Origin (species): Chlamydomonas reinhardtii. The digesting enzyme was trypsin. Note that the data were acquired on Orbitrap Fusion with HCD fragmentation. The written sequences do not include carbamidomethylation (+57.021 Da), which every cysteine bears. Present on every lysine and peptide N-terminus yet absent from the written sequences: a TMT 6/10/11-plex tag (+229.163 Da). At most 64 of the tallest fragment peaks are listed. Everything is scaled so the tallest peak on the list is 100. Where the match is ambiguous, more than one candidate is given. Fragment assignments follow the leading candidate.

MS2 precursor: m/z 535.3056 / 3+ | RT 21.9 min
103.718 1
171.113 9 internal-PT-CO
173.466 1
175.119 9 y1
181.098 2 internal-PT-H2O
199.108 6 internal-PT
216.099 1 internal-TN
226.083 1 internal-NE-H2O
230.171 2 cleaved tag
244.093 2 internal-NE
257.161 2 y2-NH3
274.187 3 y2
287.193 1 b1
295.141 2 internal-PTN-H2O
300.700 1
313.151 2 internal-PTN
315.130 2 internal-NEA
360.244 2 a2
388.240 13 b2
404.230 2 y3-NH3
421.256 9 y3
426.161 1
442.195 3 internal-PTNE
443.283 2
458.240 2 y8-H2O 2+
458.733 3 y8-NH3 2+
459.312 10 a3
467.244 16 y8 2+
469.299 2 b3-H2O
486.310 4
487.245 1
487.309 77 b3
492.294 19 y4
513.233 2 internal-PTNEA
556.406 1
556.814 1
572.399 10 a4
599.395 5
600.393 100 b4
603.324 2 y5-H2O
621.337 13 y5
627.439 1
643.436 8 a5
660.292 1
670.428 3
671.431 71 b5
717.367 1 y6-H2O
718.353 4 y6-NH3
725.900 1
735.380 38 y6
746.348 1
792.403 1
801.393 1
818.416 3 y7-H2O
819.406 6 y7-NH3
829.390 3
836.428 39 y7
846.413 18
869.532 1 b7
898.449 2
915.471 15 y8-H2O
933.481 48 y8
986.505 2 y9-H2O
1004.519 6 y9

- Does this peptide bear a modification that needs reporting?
  None.

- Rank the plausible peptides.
  1) GTVLAPTNEAFVR (prob. 99%)

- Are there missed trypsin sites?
  None present.

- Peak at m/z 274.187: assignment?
  The ion y2 gives the peak at m/z 274.187; it corresponds to the last 2 residues (VR), charge 1+.

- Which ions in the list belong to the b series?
  b1, b2, b3, b4, b5 and b7.

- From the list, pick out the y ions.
  y1, y2, y3, y4, y5, y6, y7, y8 and y9.